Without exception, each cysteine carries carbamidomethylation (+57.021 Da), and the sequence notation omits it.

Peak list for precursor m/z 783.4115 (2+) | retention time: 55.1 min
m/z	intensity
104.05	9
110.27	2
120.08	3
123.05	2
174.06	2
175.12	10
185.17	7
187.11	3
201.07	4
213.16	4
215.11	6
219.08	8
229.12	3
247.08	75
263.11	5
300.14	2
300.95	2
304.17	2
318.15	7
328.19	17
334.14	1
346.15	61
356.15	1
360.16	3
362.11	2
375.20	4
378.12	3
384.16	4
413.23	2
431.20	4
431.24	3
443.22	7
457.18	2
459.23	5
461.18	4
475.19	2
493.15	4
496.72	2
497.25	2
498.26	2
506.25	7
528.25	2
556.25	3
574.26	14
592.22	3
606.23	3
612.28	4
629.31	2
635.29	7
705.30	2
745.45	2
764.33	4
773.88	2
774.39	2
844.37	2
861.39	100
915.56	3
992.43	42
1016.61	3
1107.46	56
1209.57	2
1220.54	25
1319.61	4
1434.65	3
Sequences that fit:
* FDASETGITLAAELK: 0.90
Modified residues: none
Chemical formula: C69H112N16O25
Mass error: +6.4 ppm
Matched intensity: 3%
Bonds covered: 5 of 14
Protein's organism: Carnobacterium maltaromaticum
Residues the ladder does not order: F1-D2, S4-E5, G7-I8, T9-K15
Fragment matches: {"y7": 745.45, "y9": 915.56, "y10": 1016.61, "b2": 263.11, "b3": 334.14, "imm F": 120.08}
Likely co-fragmented peptide: MDVLDMPEEMAER [z=2] - y1 175.12, b2 247.08, y2 304.17, b3 346.15, y3 375.20, b4 459.23, y4 506.25, b5 574.26, y5 635.29, b6 705.30, y6 764.33, y7 861.39, y8 992.43, y9 1107.46, y10 1220.54, y11 1319.61, y12 1434.65

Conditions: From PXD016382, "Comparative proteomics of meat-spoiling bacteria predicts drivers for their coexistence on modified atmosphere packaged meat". Sample details: material: bacterial cells; medium: meat simulation medium; time: exponential growth phase. The protease here was trypsin. Spectra were recorded on Q Exactive HF-X using HCD fragmentation.